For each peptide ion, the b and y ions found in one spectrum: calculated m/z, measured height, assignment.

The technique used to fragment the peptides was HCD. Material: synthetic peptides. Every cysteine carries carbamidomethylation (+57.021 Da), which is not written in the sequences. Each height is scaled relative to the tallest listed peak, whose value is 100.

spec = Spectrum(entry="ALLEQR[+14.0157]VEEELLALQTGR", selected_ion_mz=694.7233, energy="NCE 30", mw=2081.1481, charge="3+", moz=[175.119, 185.128, 232.140, 287.669, 298.213, 333.188, 379.730, 412.753, 427.255, 461.247, 477.274, 541.796, 574.331, 606.317, 645.368, 662.859, 719.401, 725.430, 758.452, 764.428, 824.499, 828.457, 871.536, 892.979, 949.521, 953.541, 1000.579, 1082.584, 1129.621, 1211.627, 1324.711, 1508.832], intensity=[1, 25, 6, 2, 10, 17, 5, 2, 3, 35, 3, 19, 56, 66, 100, 23, 5, 3, 62, 3, 11, 19, 12, 30, 61, 10, 5, 8, 6, 44, 28, 2], annotation=["y1", "b2", "y2", "y5^2+", "b3", "y3", "y7^2+", "b7^2+", "b4", "y4", "b8^2+", "b9^2+", "y5", "b10^2+", "y6", "b11^2+", "b12^2+", "b6", "y7", "y13^2+", "b7", "y14^2+", "y8", "y15^2+", "y16^2+", "b8", "y9", "b9", "y10", "b10", "b11", "b13"])

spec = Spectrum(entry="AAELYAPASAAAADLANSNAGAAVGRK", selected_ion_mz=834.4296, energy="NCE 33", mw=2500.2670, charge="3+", moz=[143.081, 147.113, 272.124, 360.235, 385.208, 459.304, 530.341, 548.271, 601.378, 658.399, 672.355, 729.437, 743.392, 814.429, 843.480, 857.945, 893.464, 930.512, 941.990, 977.509, 1044.554, 1115.592, 1228.676, 1343.703, 1414.740, 1485.777, 1556.814, 1627.851, 1714.883], intensity=[78, 16, 100, 32, 27, 10, 11, 12, 7, 20, 7, 11, 9, 11, 13, 13, 8, 21, 78, 33, 40, 51, 29, 42, 41, 37, 19, 9, 8], annotation=["b2", "y1", "b3", "y3", "b4", "y4", "y5", "b5", "y6", "y7", "y14^2+", "y8", "y16^2+", "y18^2+", "y9", "y19^2+", "y20^2+", "y10", "y21^2+", "y22^2+", "y11", "y12", "y13", "y14", "y15", "y16", "y17", "y18", "y19"])

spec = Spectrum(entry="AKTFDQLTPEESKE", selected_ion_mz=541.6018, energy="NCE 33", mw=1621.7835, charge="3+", moz=[148.060, 200.139, 276.155, 282.145, 301.187, 346.174, 359.666, 363.187, 402.716, 410.190, 448.255, 453.240, 492.230, 563.282, 588.275, 621.273, 674.325, 691.341, 718.325, 804.425, 819.373, 905.473], intensity=[16, 17, 12, 2, 4, 9, 95, 21, 2, 8, 3, 12, 20, 10, 2, 16, 10, 27, 100, 19, 11, 5], annotation=["y1", "b2", "y2", "b5^2+", "b3", "b6^2+", "y6^2+", "y3", "b7^2+", "y7^2+", "b4", "b8^2+", "y4", "b5", "y10^2+", "y5", "b12^2+", "b6", "y6", "b7", "y7", "b8"])

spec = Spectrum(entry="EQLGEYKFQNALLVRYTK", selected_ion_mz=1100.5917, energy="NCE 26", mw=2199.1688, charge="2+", moz=[567.325, 915.499, 972.041, 1027.539, 1036.070, 1352.769], intensity=[50, 50, 100, 50, 50, 50], annotation=["y4", "y15^2+", "y16^2+", "b17^2+", "y17^2+", "y11"])

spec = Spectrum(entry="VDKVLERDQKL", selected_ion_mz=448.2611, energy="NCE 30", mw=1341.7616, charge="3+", moz=[132.102, 215.103, 260.197, 343.198, 388.255, 442.266, 451.259, 478.264, 500.793, 564.840, 606.341, 622.354, 788.426, 901.510, 1000.579], intensity=[18, 33, 11, 38, 15, 31, 19, 15, 50, 85, 23, 100, 24, 38, 34], annotation=["y1", "b2", "y2", "b3", "y3", "b4", "y7^2+", "b8^2+", "y8^2+", "y9^2+", "b10^2+", "y10^2+", "y6", "y7", "y8"])

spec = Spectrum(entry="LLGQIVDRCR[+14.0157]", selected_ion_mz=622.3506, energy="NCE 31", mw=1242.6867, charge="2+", moz=[189.135, 227.175, 284.197, 349.165, 360.185, 412.255, 416.727, 480.756, 505.266, 509.267, 525.340, 565.809, 620.293, 624.408, 719.362, 739.435, 832.446, 895.536, 1017.526, 1055.567], intensity=[39, 36, 4, 10, 3, 37, 3, 11, 100, 53, 15, 26, 4, 3, 11, 33, 4, 8, 8, 14], annotation=["y1", "b2", "b3", "y2", "y5^2+", "b4", "y6^2+", "y7^2+", "y3", "y8^2+", "b5", "y9^2+", "y4", "b6", "y5", "b7", "y6", "b8", "y8", "b9"])

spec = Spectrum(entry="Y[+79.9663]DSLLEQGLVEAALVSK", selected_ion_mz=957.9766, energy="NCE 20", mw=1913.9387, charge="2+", moz=[147.113, 234.145, 333.213, 446.096, 446.297, 517.334, 559.180, 588.372, 672.264, 717.414, 735.432, 778.948, 801.307, 816.483, 929.365, 986.387, 986.588, 1099.471, 1114.647, 1198.539, 1243.689, 1327.582, 1356.773, 1398.619, 1681.808], intensity=[6, 52, 27, 8, 26, 9, 37, 9, 55, 41, 23, 26, 36, 33, 40, 11, 82, 26, 79, 25, 100, 10, 49, 7, 10], annotation=["y1", "y2", "y3", "b3", "y4", "y5", "b4", "y6", "b5", "y7", "y14^2+", "y15^2+", "b6", "y8", "b7", "b8", "y10", "b9", "y11", "b10", "y12", "b11", "y13", "b12", "b15"])

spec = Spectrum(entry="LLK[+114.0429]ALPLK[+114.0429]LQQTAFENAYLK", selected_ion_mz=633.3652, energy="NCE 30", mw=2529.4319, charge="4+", moz=[147.113, 227.175, 260.197, 327.221, 375.747, 423.260, 442.729, 469.313, 494.297, 525.991, 540.350, 553.358, 608.340, 609.900, 653.434, 673.930, 713.372, 737.383, 737.959, 750.487, 788.483, 806.457, 824.001, 834.441, 863.571, 884.451, 890.983, 939.510, 955.488, 1056.536, 1105.709, 1184.595, 1312.653], intensity=[11, 25, 11, 8, 16, 15, 18, 18, 11, 5, 34, 7, 31, 3, 83, 5, 6, 46, 4, 7, 5, 3, 4, 13, 8, 100, 7, 30, 35, 18, 3, 5, 4], annotation=["y1", "b2", "y2", "b5^2+", "b6^2+", "y3", "y7^2+", "b3", "y4", "b12^3+", "b4", "b8^2+", "y5", "b9^2+", "b5", "b10^2+", "y12^2+", "y6", "b11^2+", "b6", "b12^2+", "y19^3+", "b13^2+", "y13^2+", "b7", "y7", "y14^2+", "y15^2+", "y8", "y9", "b8", "y10", "y11"])

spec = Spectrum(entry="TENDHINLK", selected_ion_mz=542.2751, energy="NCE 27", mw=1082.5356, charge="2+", moz=[147.113, 231.098, 260.197, 312.695, 345.140, 370.208, 374.240, 412.680, 427.230, 460.167, 469.222, 487.324, 491.751, 597.226, 624.383, 710.310, 739.410, 824.353, 853.453, 937.437, 982.495], intensity=[49, 91, 23, 4, 6, 3, 40, 6, 100, 12, 3, 28, 47, 21, 33, 19, 22, 23, 88, 24, 5], annotation=["y1", "b2", "y2", "y5^2+", "b3", "y6^2+", "y3", "b7^2+", "y7^2+", "b4", "b8^2+", "y4", "y8^2+", "b5", "y5", "b6", "y6", "b7", "y7", "b8", "y8"])

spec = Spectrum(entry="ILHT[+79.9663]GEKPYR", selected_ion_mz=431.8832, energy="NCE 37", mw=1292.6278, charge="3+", moz=[175.119, 218.121, 227.175, 282.169, 338.182, 364.234, 375.201, 435.235, 534.237, 563.330, 590.779, 692.373, 749.394], intensity=[69, 15, 4, 2, 22, 6, 7, 100, 7, 37, 2, 6, 58], annotation=["y1", "y3^2+", "b2", "y4^2+", "y2", "b3", "y6^2+", "y3", "y8^2+", "y4", "y9^2+", "y5", "y6"])